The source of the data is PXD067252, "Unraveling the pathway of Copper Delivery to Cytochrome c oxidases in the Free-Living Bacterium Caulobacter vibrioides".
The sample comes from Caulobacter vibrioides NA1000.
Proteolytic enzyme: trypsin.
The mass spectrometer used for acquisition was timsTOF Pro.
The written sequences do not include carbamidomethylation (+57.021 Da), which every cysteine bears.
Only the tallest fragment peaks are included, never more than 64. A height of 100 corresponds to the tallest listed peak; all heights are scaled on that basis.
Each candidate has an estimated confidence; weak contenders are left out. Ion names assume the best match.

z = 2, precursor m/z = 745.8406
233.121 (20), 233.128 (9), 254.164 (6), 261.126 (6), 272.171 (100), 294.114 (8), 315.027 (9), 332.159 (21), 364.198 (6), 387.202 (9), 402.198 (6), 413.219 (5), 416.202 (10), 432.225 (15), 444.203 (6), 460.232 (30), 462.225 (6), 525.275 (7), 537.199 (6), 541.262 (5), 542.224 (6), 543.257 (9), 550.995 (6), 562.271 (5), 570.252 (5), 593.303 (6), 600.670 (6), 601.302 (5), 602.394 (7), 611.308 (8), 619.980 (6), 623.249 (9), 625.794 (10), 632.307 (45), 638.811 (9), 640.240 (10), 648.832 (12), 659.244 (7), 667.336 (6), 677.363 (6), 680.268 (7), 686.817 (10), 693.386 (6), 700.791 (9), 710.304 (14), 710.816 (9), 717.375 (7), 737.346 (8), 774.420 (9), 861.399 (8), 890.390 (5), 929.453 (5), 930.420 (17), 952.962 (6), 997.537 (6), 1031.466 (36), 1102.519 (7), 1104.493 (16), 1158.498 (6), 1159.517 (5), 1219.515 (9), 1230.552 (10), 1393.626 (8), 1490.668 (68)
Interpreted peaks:
ion	m/z
a2	233.13
y2-H2O	254.16
b2	261.13
y2	272.17
b3	332.16
y3	387.20
b6-H2O	543.26
y5	601.30
b7	632.31
b9	890.39
y8	930.42
y9	1031.47
y10	1102.52
b11	1104.49
y11	1159.52
b12	1219.52
y12	1230.55
y13	1393.63
Top candidate: PYAGATAEEVDDPR, probability 0.99
Mods: none
Theoretical neutral mass: 1489.6685 Da
Precursor error: -1.2 ppm
Cleavages seen: 10 of 13
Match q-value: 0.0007
From protein: Sulfite reductase, beta subunit (cysI, A0A0H3C5T3)
Position in protein: 130-143
Protein's organism: Caulobacter vibrioides